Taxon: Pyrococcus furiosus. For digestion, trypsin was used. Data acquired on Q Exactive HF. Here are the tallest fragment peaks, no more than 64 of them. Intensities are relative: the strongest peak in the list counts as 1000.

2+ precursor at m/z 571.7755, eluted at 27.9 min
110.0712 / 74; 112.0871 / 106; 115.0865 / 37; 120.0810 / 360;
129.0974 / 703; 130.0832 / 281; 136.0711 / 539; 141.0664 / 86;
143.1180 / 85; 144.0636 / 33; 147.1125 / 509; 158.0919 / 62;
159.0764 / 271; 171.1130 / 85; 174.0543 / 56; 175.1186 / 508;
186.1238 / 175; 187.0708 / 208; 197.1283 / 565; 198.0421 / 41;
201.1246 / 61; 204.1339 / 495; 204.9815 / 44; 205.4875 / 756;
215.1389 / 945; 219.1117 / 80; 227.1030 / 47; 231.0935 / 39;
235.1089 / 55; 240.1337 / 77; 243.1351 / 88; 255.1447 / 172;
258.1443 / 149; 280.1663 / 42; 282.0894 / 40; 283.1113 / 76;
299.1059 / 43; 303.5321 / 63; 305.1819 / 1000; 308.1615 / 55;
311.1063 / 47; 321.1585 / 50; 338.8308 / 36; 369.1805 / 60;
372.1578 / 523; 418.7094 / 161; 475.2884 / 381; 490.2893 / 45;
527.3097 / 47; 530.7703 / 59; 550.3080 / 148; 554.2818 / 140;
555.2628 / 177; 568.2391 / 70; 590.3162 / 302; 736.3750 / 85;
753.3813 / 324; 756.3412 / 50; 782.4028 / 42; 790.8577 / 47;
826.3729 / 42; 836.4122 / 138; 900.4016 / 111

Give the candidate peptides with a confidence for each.
EIM(+15.99)YDGITGK (0.99)

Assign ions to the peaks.
147.1125 y(1); 186.1238 y(2)-H2O; 204.1339 y(2); 215.1389 a(2); 243.1351 b(2); 305.1819 y(3); 372.1578 b(3)-H2O; 475.2884 y(5); 590.3162 y(6); 753.3813 y(7); 836.4122 y(8)-CH4SO; 900.4016 y(8)

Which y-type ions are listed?
y1, y2, y3, y5, y6, y7 and y8.